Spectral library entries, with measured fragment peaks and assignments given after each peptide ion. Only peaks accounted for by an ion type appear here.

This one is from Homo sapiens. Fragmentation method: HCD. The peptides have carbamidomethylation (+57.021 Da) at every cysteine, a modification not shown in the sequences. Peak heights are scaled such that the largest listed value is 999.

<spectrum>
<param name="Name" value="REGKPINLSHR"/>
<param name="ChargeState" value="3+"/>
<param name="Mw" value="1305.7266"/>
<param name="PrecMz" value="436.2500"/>
<mass>110.073 157.110 175.121 183.151 211.147 226.156 284.667 312.181 341.208 389.716 399.214 418.743 430.578 454.246 471.272 512.300 609.315 626.344 739.426 836.476</mass>
<rel_int>226 37 447 273 41 34 382 47 175 182 443 139 252 83 710 559 79 999 213 56</rel_int>
<annotation>"H immonium" "y1-H2O" "y1" "PI-CO internal" "PI internal" "KP internal" "b5++" "y2" "b6++" "b7-NH3++" "y3" "y7++" "p-NH3+++" "b4-NH3" "b4" "y4" "y5-NH3" "y5" "y6" "y7"</annotation>
</spectrum>
How sure: firm